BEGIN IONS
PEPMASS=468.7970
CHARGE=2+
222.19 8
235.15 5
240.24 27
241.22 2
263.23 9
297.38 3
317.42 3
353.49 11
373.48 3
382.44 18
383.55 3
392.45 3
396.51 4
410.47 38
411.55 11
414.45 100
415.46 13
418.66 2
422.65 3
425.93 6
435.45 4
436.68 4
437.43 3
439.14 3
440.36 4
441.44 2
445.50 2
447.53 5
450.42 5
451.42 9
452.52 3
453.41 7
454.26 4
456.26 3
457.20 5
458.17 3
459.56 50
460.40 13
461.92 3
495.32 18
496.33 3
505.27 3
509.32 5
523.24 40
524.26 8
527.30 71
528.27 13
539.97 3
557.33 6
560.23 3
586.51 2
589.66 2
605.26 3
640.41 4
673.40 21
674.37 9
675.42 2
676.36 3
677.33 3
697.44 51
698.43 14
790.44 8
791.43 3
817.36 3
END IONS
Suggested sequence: (-17.03)-QKGIIPGIK
Est. probability: 99%
Modified residues: cyclisation to pyroglutamate on the N-terminus
Chemical formula: C44H77N11O11
Calculated monoisotopic mass: 935.5804 Da
Mass error: -1.0 ppm
Explained intensity: 68%
Backbone bonds with an ion: 5 of 8
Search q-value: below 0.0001
Observed mass: 935.579 Da
Residues the ladder does not order: Q1-K2, P6-I8
Explained peaks: y4 = 414.45; y5 = 527.30; y7 = 697.44; precursor-18^2 = 459.56; b5 = 523.24; b4 = 410.47; b2 = 240.24; a5 = 495.32; y7 iso1 = 698.43; y4 iso1 = 415.46; y5 iso1 = 528.27; b4 iso1 = 411.55; b2-18 = 222.19; b5 iso1 = 524.26; b8 = 790.44; y6 = 640.41; b5-18 = 505.27; b8 iso1 = 791.43

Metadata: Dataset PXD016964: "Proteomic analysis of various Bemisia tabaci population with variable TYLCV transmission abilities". Sampled organism(s): Bemisia tabaci. Conditions of this sample: material: whole adult insects; medium: cotton seedlings. Protease used: trypsin. Acquired on LTQ Orbitrap Velos. Fragment masses are of low resolution, good to about 0.5 m/z.